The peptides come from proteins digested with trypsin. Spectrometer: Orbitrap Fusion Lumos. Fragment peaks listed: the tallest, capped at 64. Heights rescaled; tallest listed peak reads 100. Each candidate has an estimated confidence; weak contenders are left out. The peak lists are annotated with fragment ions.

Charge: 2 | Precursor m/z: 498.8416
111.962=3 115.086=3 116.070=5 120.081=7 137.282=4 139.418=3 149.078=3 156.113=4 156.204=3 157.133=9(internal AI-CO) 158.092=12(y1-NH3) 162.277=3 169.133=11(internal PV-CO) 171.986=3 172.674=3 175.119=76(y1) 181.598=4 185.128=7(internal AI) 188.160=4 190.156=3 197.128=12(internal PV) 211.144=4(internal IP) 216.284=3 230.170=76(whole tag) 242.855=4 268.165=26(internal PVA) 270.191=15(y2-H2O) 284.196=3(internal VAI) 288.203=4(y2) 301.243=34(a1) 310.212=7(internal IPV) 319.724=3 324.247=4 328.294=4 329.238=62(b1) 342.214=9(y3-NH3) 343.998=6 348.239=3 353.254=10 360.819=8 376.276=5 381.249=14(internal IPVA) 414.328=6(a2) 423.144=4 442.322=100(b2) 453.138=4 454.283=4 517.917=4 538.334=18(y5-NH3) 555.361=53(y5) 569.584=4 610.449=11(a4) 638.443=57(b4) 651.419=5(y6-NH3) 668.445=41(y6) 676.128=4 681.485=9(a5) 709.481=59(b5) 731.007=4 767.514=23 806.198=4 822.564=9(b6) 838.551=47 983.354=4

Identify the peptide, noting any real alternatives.
[TMT6plex]-VIPVAIR (prob. 0.90)

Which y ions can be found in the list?
y1, y2, y5 and y6.

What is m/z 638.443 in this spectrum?
The peak at m/z 638.443 is assigned to b4, which represents the first 4 residues (VIPV), charge 1+.